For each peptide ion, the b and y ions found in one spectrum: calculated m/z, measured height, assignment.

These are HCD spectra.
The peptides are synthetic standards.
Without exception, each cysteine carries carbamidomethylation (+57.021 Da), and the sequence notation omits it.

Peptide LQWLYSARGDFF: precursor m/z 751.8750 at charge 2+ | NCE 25
> 166.0863 5 "y1",
> 242.1499 100 "b2",
> 313.1547 8 "y2",
> 428.2292 45 "b3",
> 541.3133 14 "b4",
> 595.8013 3 "b10²⁺",
> 631.3036 12 "y10²⁺",
> 641.3042 5 "y5",
> 669.3355 5 "b11²⁺",
> 695.3329 5 "y11²⁺",
> 704.3766 4 "b5",
> 712.3413 8 "y6",
> 799.3734 31 "y7",
> 962.4366 63 "y8",
> 1018.5469 4 "b8",
> 1075.5208 34 "y9",
> 1190.5953 6 "b10",
> 1261.6000 70 "y10",
> 1337.6637 2 "b11"

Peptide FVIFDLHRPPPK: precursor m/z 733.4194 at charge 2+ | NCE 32
> 147.1128 5 "y1",
> 244.1656 15 "y2",
> 247.1441 91 "b2",
> 341.2183 39 "y3",
> 360.2282 23 "b3",
> 366.2192 2 "y6²⁺",
> 422.7612 11 "y7²⁺",
> 438.2711 100 "y4",
> 480.2747 8 "y8²⁺",
> 507.2966 2 "b4",
> 514.7874 3 "b8²⁺",
> 553.8089 39 "y9²⁺",
> 563.3138 5 "b9²⁺",
> 594.3722 35 "y5",
> 610.3510 47 "y10²⁺",
> 611.8402 4 "b10²⁺",
> 622.3235 10 "b5",
> 659.8851 9 "y11²⁺",
> 731.4311 48 "y6",
> 735.4076 4 "b6",
> 844.5152 36 "y7",
> 872.4665 8 "b7",
> 959.5421 46 "y8",
> 1028.5676 63 "b8",
> 1106.6106 68 "y9",
> 1125.6204 4 "b9",
> 1219.6946 42 "y10"

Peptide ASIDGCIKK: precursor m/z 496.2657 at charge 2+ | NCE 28
> 147.1128 12 "y1",
> 159.0764 23 "b2",
> 272.1605 2 "b3",
> 275.2078 9 "y2",
> 303.1756 2 "y5²⁺",
> 360.6891 4 "y6²⁺",
> 387.1874 8 "b4",
> 388.2918 2 "y3",
> 417.2311 57 "y7²⁺",
> 460.7471 59 "y8²⁺",
> 548.3225 3 "y4",
> 604.2396 2 "b6",
> 605.3439 42 "y5",
> 717.3236 2 "b7",
> 720.3709 100 "y6",
> 833.4550 41 "y7",
> 845.4186 1 "b8",
> 920.4870 9 "y8"

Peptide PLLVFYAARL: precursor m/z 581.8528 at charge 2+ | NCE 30
> 211.1441 100 "b2",
> 288.2030 2 "y2",
> 324.2282 68 "b3",
> 359.2401 4 "y3",
> 423.2966 16 "b4",
> 430.2773 11 "y4",
> 516.3055 3 "b9²⁺",
> 570.3650 3 "b5",
> 593.3406 30 "y5",
> 740.4090 89 "y6",
> 839.4774 79 "y7",
> 952.5615 88 "y8",
> 1065.6455 23 "y9"

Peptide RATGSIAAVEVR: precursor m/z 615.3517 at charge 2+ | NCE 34
> 175.1190 42 "y1",
> 274.1874 100 "y2",
> 728.4050 17 "b8",
> 827.4734 8 "b9",
> 956.5160 50 "b10",
> 1073.5950 8 "y11"

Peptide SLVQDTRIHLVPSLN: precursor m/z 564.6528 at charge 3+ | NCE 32
> 133.0608 46 "y1",
> 201.1234 28 "b2",
> 246.1448 2 "y2",
> 300.1918 5 "b3",
> 400.7167 2 "b7²⁺",
> 430.2296 4 "y4",
> 525.7881 75 "b9²⁺",
> 543.2773 2 "b5",
> 582.3302 93 "b10²⁺",
> 631.8644 100 "b11²⁺",
> 680.3908 7 "b12²⁺",
> 723.9068 30 "b13²⁺",
> 780.4489 2 "b14²⁺",
> 800.4261 3 "b7",
> 913.5101 11 "b8",
> 1050.5691 9 "b9",
> 1163.6531 6 "b10",
> 1262.7216 20 "b11"